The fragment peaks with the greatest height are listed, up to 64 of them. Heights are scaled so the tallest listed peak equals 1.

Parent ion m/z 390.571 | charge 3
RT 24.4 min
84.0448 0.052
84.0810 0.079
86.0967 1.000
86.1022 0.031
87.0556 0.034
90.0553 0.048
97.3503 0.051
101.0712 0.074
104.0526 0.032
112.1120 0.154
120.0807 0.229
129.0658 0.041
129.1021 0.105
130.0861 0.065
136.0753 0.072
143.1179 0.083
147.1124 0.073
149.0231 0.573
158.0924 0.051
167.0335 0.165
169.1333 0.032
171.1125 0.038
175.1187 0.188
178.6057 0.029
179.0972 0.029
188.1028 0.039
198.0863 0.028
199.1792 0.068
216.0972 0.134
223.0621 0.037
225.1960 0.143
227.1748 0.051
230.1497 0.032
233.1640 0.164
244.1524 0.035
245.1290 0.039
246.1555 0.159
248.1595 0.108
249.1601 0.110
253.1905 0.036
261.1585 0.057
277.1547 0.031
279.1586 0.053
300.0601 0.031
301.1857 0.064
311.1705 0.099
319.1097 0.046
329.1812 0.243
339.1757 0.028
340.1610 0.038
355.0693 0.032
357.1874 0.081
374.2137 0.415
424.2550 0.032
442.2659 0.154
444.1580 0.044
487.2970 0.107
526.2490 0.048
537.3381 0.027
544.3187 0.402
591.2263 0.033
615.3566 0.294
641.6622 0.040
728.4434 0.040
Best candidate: NTLLIAGLQAR [confident]
Mods: none; Molecular formula: C51H92N16O15; Calculated monoisotopic mass: 1168.6928 Da; Share of listed intensity explained: 58%; Bonds covered: 9 of 10; Residues whose order the peaks leave open: N1-T2
What each peak is: [(86.0967, "immonium L/I"), (374.2137, "y3"), (544.3187, "y5"), (615.3566, "y6"), (329.1812, "b3"), (175.1187, "y1"), (246.1555, "y2"), (442.2659, "b4"), (216.0972, "b2"), (487.2970, "y4"), (311.1705, "b3-H2O"), (143.1179, "int GL-CO"), (357.1874, "y3-NH3"), (101.0712, "immonium Q"), (199.1792, "int LL-CO"), (301.1857, "a3"), (84.0448, "immonium Q-NH3"), (227.1748, "int LL"), (158.0924, "y1-NH3"), (129.0658, "int AG"), (728.4434, "y7"), (188.1028, "a2"), (171.1125, "int GL"), (244.1524, "y4^2+"), (87.0556, "a1"), (424.2550, "b4-H2O"), (179.0972, "y3-NH3^2+"), (198.0863, "b2-H2O"), (537.3381, "b5-H2O")]

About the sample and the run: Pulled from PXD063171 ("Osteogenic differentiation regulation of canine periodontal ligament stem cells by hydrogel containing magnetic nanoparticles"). Sample source (organism): Canis lupus lupus. Proteins extracted in urea/TEAB with protease inhibitor (EasyPep kit), reduced with TCEP, alkylated with iodoacetamide, digested 3 h, cleaned up, dried and resuspended in 0.1% formic acid; analysed on a Q Exactive. Conditions of this sample: material: periodontal ligament stem cells. Digestion enzyme: trypsin. MS instrument: Q Exactive.